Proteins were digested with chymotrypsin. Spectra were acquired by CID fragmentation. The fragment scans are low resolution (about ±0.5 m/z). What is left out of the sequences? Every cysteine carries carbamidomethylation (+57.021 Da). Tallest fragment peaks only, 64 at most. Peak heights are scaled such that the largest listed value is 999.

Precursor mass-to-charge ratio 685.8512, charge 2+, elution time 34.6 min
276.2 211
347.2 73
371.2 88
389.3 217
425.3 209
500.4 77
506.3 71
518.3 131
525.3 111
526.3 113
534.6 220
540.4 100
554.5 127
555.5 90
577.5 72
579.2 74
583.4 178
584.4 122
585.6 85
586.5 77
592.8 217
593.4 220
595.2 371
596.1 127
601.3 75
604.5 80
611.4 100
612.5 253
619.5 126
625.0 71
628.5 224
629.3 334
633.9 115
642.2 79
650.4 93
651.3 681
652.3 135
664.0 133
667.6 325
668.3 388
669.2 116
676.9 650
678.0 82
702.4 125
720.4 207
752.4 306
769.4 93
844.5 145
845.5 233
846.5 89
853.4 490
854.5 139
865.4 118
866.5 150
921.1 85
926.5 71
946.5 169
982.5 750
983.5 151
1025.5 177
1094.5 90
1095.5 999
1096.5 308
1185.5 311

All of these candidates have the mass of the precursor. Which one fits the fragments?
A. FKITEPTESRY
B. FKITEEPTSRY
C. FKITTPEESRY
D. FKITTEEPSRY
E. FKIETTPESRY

The answer is E. Counting the matched b and y ions gives 11 for A, 12 for B, 9 for C, 10 for D and 15 for E.

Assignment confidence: 99%
Ion assignments: 276.2 = b2; 371.2 = b3-H2O; 389.3 = b3; 425.3 = y3; 500.4 = b4-H2O; 518.3 = b4; 595.2 = b10 2+; 601.3 = b5-H2O; 612.5 = y10 2+; 619.5 = b5; 651.3 = y5; 652.3 = y5 isotope; 676.9 = parent-H2O 2+; 702.4 = b6-H2O; 720.4 = b6; 752.4 = y6; 853.4 = y7; 854.5 = y7 isotope; 946.5 = b8; 982.5 = y8; 983.5 = y8 isotope; 1095.5 = y9; 1096.5 = y9 isotope